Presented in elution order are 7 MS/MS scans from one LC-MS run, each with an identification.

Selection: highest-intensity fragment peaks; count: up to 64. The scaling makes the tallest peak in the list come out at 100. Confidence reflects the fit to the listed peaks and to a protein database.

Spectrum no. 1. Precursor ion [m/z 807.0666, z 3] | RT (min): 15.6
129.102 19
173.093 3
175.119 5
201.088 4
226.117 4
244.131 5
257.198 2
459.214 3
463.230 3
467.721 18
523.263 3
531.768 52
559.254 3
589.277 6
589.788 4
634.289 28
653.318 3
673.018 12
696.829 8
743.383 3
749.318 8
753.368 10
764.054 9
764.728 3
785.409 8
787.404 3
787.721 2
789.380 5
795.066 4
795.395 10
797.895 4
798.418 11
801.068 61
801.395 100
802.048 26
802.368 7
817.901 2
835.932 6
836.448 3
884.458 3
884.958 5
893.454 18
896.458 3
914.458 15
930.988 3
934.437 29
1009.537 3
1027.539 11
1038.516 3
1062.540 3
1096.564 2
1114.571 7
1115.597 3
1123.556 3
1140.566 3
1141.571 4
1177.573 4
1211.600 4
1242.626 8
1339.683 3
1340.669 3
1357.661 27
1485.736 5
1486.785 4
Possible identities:
1. EASDRILELSQDKKGDGNGSSGR 0.99
Modified residues: none
Explained intensity: 79%
From protein: Uncharacterized protein (Amuc_2112, B2UPP3)
Taxon: Akkermansia muciniphila
Neutral mass: 2418.178 Da
Residues whose order the peaks leave open: S3-R5, K14-G15, G17-N18, G19-G22
Peak identities:
129.102 19 unassigned
173.093 3 a2
175.119 5 y1
201.088 4 b2
226.117 4 unassigned
244.131 5 int DK
257.198 2 int KK
459.214 3 y10-NH3++
463.230 3 y5
467.721 18 y10++
523.263 3 y11-NH3++
531.768 52 y11++
559.254 3 b5
589.277 6 y12++
589.788 4 unassigned
634.289 28 y7
653.318 3 y13++
673.018 12 unassigned
696.829 8 y14++
743.383 3 b13++
749.318 8 y8
753.368 10 y15++
764.054 9 y22+++
764.728 3 unassigned
785.409 8 b7
787.404 3 unassigned
787.721 2 unassigned
789.380 5 unassigned
795.066 4 unassigned
795.395 10 unassigned
797.895 4 unassigned
798.418 11 b14-H2O++
801.068 61 precursor-H2O+++
801.395 100 precursor-NH3+++
802.048 26 unassigned
802.368 7 unassigned
817.901 2 y16++
835.932 6 b15++
836.448 3 unassigned
884.458 3 b16-H2O++
884.958 5 b16-H2O++ isotope
893.454 18 b16++
896.458 3 b8-H2O
914.458 15 b8
930.988 3 y18++
934.437 29 y10
1009.537 3 b9-H2O
1027.539 11 b9
1038.516 3 unassigned
1062.540 3 y11
1096.564 2 b10-H2O
1114.571 7 b10
1115.597 3 unassigned
1123.556 3 unassigned
1140.566 3 unassigned
1141.571 4 unassigned
1177.573 4 y12
1211.600 4 unassigned
1242.626 8 b11
1339.683 3 unassigned
1340.669 3 unassigned
1357.661 27 b12
1485.736 5 b13
1486.785 4 unassigned

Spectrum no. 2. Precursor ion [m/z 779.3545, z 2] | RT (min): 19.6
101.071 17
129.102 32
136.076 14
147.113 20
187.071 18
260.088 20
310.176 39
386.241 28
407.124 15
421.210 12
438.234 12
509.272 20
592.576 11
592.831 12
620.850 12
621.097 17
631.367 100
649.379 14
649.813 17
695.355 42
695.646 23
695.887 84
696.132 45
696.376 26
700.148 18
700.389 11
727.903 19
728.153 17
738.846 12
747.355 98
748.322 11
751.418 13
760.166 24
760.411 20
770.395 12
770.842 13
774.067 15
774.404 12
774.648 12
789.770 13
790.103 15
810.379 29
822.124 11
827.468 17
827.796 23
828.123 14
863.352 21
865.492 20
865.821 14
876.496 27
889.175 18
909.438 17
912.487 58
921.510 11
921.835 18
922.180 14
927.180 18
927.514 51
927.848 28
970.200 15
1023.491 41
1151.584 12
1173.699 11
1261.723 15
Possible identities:
1. SGDM[Oxidation]KNVDWAQYK 0.99
Modified residues: oxidation on M4
Explained intensity: 34%
From protein: Succinate CoA transferase (Amuc_0206, B2UMA1)
Taxon: Akkermansia muciniphila
Neutral mass: 1556.694 Da
Residues whose order the peaks leave open: S1-D3
Peak identities:
101.071 17 Imm-Q
129.102 32 y1-H2O
136.076 14 Imm-Y
147.113 20 y1
187.071 18 unassigned
260.088 20 b3
310.176 39 y2
386.241 28 unassigned
407.124 15 b4
421.210 12 y3-NH3
438.234 12 y3
509.272 20 y4
592.576 11 unassigned
592.831 12 unassigned
620.850 12 unassigned
621.097 17 unassigned
631.367 100 unassigned
649.379 14 unassigned
649.813 17 y10++
695.355 42 y5
695.646 23 unassigned
695.887 84 unassigned
696.132 45 unassigned
696.376 26 unassigned
700.148 18 unassigned
700.389 11 unassigned
727.903 19 unassigned
728.153 17 unassigned
738.846 12 unassigned
747.355 98 precursor-CH4SO++
748.322 11 b7
751.418 13 unassigned
760.166 24 unassigned
760.411 20 unassigned
770.395 12 unassigned
770.842 13 precursor-NH3++
774.067 15 unassigned
774.404 12 unassigned
774.648 12 unassigned
789.770 13 unassigned
790.103 15 unassigned
810.379 29 y6
822.124 11 unassigned
827.468 17 unassigned
827.796 23 unassigned
828.123 14 unassigned
863.352 21 b8
865.492 20 unassigned
865.821 14 unassigned
876.496 27 unassigned
889.175 18 unassigned
909.438 17 y7
912.487 58 unassigned
921.510 11 unassigned
921.835 18 unassigned
922.180 14 unassigned
927.180 18 unassigned
927.514 51 unassigned
927.848 28 unassigned
970.200 15 unassigned
1023.491 41 y8
1151.584 12 y9
1173.699 11 unassigned
1261.723 15 unassigned

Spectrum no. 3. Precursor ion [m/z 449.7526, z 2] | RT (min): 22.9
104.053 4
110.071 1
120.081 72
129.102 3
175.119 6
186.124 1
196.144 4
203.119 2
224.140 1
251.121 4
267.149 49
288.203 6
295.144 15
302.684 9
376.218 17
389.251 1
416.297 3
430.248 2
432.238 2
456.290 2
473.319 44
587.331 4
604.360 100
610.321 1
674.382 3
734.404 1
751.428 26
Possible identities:
1. FFMGKLR 0.99
Modified residues: none
Explained intensity: 94%
From protein: Tryptophanase (Amuc_1995, B2UP35)
Taxon: Akkermansia muciniphila
Neutral mass: 897.491 Da
Residues whose order the peaks leave open: none
Peak identities:
104.053 4 Imm-M
110.071 1 unassigned
120.081 72 Imm-F
129.102 3 unassigned
175.119 6 y1
186.124 1 int GK
196.144 4 unassigned
203.119 2 unassigned
224.140 1 unassigned
251.121 4 unassigned
267.149 49 a2
288.203 6 y2
295.144 15 b2
302.684 9 y5++
376.218 17 y6++
389.251 1 unassigned
416.297 3 y3
430.248 2 int MGKL
432.238 2 unassigned
456.290 2 y4-NH3
473.319 44 y4
587.331 4 y5-NH3
604.360 100 y5
610.321 1 unassigned
674.382 3 unassigned
734.404 1 y6-NH3
751.428 26 y6

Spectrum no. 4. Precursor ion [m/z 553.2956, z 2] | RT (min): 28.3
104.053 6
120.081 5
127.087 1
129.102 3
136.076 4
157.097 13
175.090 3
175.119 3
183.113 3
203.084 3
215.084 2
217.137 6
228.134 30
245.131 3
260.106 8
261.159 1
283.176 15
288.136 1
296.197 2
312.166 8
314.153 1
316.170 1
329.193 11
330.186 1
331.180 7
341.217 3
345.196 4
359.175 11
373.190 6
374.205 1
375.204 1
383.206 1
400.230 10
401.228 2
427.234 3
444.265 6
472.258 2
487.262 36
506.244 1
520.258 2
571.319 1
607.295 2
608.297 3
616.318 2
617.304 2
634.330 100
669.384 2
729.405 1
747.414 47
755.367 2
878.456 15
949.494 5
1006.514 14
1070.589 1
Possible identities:
1. VGAMIFSAPGR 0.99
Modified residues: none
Explained intensity: 86%
From protein: Glycosyl hydrolase (Amuc_1120, B2UR61)
Taxon: Akkermansia muciniphila
Neutral mass: 1104.577 Da
Residues whose order the peaks leave open: P9-G10
Peak identities:
104.053 6 Imm-M
120.081 5 Imm-F
127.087 1 unassigned
129.102 3 a2
136.076 4 unassigned
157.097 13 b2
175.090 3 int AM-CO
175.119 3 y1
183.113 3 unassigned
203.084 3 int AM
215.084 2 unassigned
217.137 6 int MI-CO
228.134 30 b3
245.131 3 int MI
260.106 8 int GAM
261.159 1 int IF
283.176 15 unassigned
288.136 1 unassigned
296.197 2 unassigned
312.166 8 y3-NH3
314.153 1 unassigned
316.170 1 int AMI
329.193 11 y3
330.186 1 unassigned
331.180 7 a4
341.217 3 unassigned
345.196 4 unassigned
359.175 11 b4
373.190 6 int GAMI
374.205 1 unassigned
375.204 1 unassigned
383.206 1 y4-NH3
400.230 10 y4
401.228 2 unassigned
427.234 3 unassigned
444.265 6 a5
472.258 2 b5
487.262 36 y5
506.244 1 unassigned
520.258 2 unassigned
571.319 1 unassigned
607.295 2 unassigned
608.297 3 unassigned
616.318 2 y6-H2O
617.304 2 y6-NH3
634.330 100 y6
669.384 2 unassigned
729.405 1 y7-H2O
747.414 47 y7
755.367 2 unassigned
878.456 15 y8
949.494 5 y9
1006.514 14 y10
1070.589 1 unassigned

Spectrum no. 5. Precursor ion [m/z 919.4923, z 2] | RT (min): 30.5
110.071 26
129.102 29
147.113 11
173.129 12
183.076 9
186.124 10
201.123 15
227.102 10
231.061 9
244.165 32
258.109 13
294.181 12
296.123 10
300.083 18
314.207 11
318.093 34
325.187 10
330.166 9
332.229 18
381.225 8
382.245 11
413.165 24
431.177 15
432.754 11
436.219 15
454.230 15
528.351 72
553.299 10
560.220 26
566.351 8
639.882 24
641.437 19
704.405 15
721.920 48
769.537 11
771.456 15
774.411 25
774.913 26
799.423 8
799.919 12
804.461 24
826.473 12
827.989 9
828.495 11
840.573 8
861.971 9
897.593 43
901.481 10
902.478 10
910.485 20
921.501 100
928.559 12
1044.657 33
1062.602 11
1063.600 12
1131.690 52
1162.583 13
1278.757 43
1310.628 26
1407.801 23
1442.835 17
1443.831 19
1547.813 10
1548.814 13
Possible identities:
1. DDSLEFSFGAKLPVGKK 0.99
Modified residues: none
Explained intensity: 53%
From protein: Beta-hexosaminidase Amuc_2136 (Amuc_2136, B2UPR7)
Taxon: Akkermansia muciniphila
Neutral mass: 1836.970 Da
Residues whose order the peaks leave open: P13-V14, G15-K16
Peak identities:
110.071 26 unassigned
129.102 29 y1-H2O
147.113 11 y1
173.129 12 int SL-CO
183.076 9 unassigned
186.124 10 int GK
201.123 15 int SL
227.102 10 unassigned
231.061 9 b2
244.165 32 unassigned
258.109 13 unassigned
294.181 12 unassigned
296.123 10 unassigned
300.083 18 b3-H2O
314.207 11 unassigned
318.093 34 b3
325.187 10 unassigned
330.166 9 int SLE
332.229 18 y3
381.225 8 unassigned
382.245 11 int PVGK
413.165 24 b4-H2O
431.177 15 b4
432.754 11 unassigned
436.219 15 unassigned
454.230 15 unassigned
528.351 72 y5
553.299 10 unassigned
560.220 26 b5
566.351 8 y11++
639.882 24 y12++
641.437 19 y6
704.405 15 y13++
721.920 48 unassigned
769.537 11 y7
771.456 15 unassigned
774.411 25 unassigned
774.913 26 unassigned
799.423 8 unassigned
799.919 12 unassigned
804.461 24 y15++
826.473 12 unassigned
827.989 9 unassigned
828.495 11 unassigned
840.573 8 y8
861.971 9 y16++
897.593 43 y9
901.481 10 unassigned
902.478 10 unassigned
910.485 20 precursor-H2O++
921.501 100 unassigned
928.559 12 unassigned
1044.657 33 y10
1062.602 11 unassigned
1063.600 12 unassigned
1131.690 52 y11
1162.583 13 unassigned
1278.757 43 y12
1310.628 26 b12
1407.801 23 y13
1442.835 17 unassigned
1443.831 19 unassigned
1547.813 10 unassigned
1548.814 13 unassigned

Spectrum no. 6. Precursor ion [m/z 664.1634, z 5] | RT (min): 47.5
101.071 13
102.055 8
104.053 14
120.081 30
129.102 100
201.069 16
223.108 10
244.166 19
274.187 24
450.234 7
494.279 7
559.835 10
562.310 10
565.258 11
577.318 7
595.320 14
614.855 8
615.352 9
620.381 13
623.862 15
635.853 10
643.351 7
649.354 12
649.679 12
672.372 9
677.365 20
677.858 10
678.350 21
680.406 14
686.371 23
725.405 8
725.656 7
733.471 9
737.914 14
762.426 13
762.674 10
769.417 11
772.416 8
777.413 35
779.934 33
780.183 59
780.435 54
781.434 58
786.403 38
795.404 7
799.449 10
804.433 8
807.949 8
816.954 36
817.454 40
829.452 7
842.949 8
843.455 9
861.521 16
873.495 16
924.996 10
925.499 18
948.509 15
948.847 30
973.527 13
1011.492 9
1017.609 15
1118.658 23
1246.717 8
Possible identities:
1. SYKADIVKFAFTPCLASDIQTGVQLFTKPK 0.99
Modified residues: none
Explained intensity: 66%
From protein: 3-dehydroquinate dehydratase (Amuc_1495, B2UL44)
Taxon: Akkermansia muciniphila
Neutral mass: 3315.781 Da
Residues whose order the peaks leave open: S1-A4, K8-A10, G22-V23, F26-K28, P29-K30
Peak identities:
101.071 13 Imm-Q
102.055 8 unassigned
104.053 14 unassigned
120.081 30 Imm-F
129.102 100 y1-H2O
201.069 16 int PC
223.108 10 a2
244.166 19 y2
274.187 24 unassigned
450.234 7 b4
494.279 7 int KFAF
559.835 10 y10++
562.310 10 b10++
565.258 11 b5
577.318 7 unassigned
595.320 14 unassigned
614.855 8 y11-H2O++
615.352 9 y11-NH3++
620.381 13 y5
623.862 15 y11++
635.853 10 b11++
643.351 7 unassigned
649.354 12 y18+++
649.679 12 unassigned
672.372 9 unassigned
677.365 20 b12-H2O++
677.858 10 b12-NH3++
678.350 21 b6
680.406 14 y12++
686.371 23 b12++
725.405 8 unassigned
725.656 7 unassigned
733.471 9 y6
737.914 14 y13++
762.426 13 unassigned
762.674 10 unassigned
769.417 11 unassigned
772.416 8 unassigned
777.413 35 b7
779.934 33 unassigned
780.183 59 unassigned
780.435 54 unassigned
781.434 58 y14++
786.403 38 b14++
795.404 7 unassigned
799.449 10 unassigned
804.433 8 unassigned
807.949 8 y15-H2O++
816.954 36 y15++
817.454 40 y15++ isotope
829.452 7 unassigned
842.949 8 b15++
843.455 9 b15++ isotope
861.521 16 y7
873.495 16 y16++
924.996 10 y17++
925.499 18 y17++ isotope
948.509 15 unassigned
948.847 30 unassigned
973.527 13 y18++
1011.492 9 unassigned
1017.609 15 y9
1118.658 23 y10
1246.717 8 y11

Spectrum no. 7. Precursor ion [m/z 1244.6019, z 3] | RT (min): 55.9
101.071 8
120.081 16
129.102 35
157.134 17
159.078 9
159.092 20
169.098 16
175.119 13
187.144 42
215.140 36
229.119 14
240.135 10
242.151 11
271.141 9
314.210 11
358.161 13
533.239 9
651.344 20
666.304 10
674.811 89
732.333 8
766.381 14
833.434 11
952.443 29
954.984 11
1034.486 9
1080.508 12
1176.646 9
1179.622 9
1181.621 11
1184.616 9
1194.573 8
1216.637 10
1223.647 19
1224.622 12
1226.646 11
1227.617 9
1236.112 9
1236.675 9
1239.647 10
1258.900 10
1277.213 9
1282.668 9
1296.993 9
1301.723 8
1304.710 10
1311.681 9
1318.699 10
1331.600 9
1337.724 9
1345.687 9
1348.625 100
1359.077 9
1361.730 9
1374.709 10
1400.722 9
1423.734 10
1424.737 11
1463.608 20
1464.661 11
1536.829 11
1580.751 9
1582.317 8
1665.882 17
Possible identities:
1. TIVEEGPDAIRELLEWGVNFDPGNQGEDYELAR 0.90
Modified residues: none
Explained intensity: 58%
From protein: L-aspartate oxidase (Amuc_1079, B2UR20)
Taxon: Akkermansia muciniphila
Neutral mass: 3730.784 Da
Residues whose order the peaks leave open: T1-I2, G6-R11, E12-L13, W16-G17, V18-F20, P22-N24, G26-E27, Y29-A32
Peak identities:
101.071 8 Imm-Q
120.081 16 Imm-F
129.102 35 unassigned
157.134 17 unassigned
159.078 9 unassigned
159.092 20 Imm-W
169.098 16 unassigned
175.119 13 y1
187.144 42 a2
215.140 36 b2
229.119 14 int VE
240.135 10 unassigned
242.151 11 unassigned
271.141 9 int GVN
314.210 11 b3
358.161 13 int VEE
533.239 9 unassigned
651.344 20 y5
666.304 10 y12-NH3++
674.811 89 y12++
732.333 8 y13++
766.381 14 y6
833.434 11 b15++
952.443 29 y8
954.984 11 b17++
1034.486 9 unassigned
1080.508 12 y9
1176.646 9 unassigned
1179.622 9 unassigned
1181.621 11 b11
1184.616 9 unassigned
1194.573 8 unassigned
1216.637 10 unassigned
1223.647 19 unassigned
1224.622 12 unassigned
1226.646 11 unassigned
1227.617 9 unassigned
1236.112 9 unassigned
1236.675 9 unassigned
1239.647 10 unassigned
1258.900 10 unassigned
1277.213 9 unassigned
1282.668 9 unassigned
1296.993 9 unassigned
1301.723 8 unassigned
1304.710 10 unassigned
1311.681 9 unassigned
1318.699 10 unassigned
1331.600 9 y12-NH3
1337.724 9 unassigned
1345.687 9 unassigned
1348.625 100 y12
1359.077 9 unassigned
1361.730 9 unassigned
1374.709 10 unassigned
1400.722 9 unassigned
1423.734 10 b13
1424.737 11 b13 isotope
1463.608 20 unassigned
1464.661 11 unassigned
1536.829 11 b14
1580.751 9 y28++
1582.317 8 unassigned
1665.882 17 b15

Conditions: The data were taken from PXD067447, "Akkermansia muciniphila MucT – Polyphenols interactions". The analysed material came from Akkermansia muciniphila ATCC BAA-835. Recorded for this sample: strain: MucT (ATCC BAA-835); material: cells; medium: basal medium; treatment: vehicle control; time: 21 h. Proteins were proteolysed with trypsin. Acquired on Orbitrap Exploris 480 with HCD.